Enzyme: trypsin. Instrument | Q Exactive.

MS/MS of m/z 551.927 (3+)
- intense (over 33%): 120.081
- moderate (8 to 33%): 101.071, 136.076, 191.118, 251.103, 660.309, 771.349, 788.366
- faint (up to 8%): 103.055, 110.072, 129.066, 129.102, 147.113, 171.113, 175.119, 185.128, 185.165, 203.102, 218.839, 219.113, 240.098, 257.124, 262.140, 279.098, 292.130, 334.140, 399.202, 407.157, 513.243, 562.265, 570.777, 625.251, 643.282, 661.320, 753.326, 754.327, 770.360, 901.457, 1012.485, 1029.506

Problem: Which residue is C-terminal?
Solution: Lysine (K)

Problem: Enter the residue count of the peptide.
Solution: 13 residues long.

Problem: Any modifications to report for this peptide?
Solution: The answer is no.

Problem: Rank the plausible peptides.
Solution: FADYQQIQFNHDK (confident)

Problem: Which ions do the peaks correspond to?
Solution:
immonium Q	101.071
immonium H	110.072
immonium F	120.081
y1-H2O+	129.102
immonium Y	136.076
y1+	147.113
a2+	191.118
b2+	219.113
internal DY-CO	251.103
y4++	257.124
y2+	262.140
internal DY	279.098
internal YQ	292.130
b3+	334.140
y3+	399.202
internal DYQ	407.157
y4+	513.243
y9-NH3++	570.777
b5+	625.251
y5-NH3+	643.282
y5+	660.309
b6+	753.326
b12++	754.327
y6-H2O+	770.360
y6-NH3+	771.349
y6+	788.366
y7+	901.457
y8-NH3+	1012.485
y8+	1029.506

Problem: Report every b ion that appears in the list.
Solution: b2, b3, b5, b6 and b12.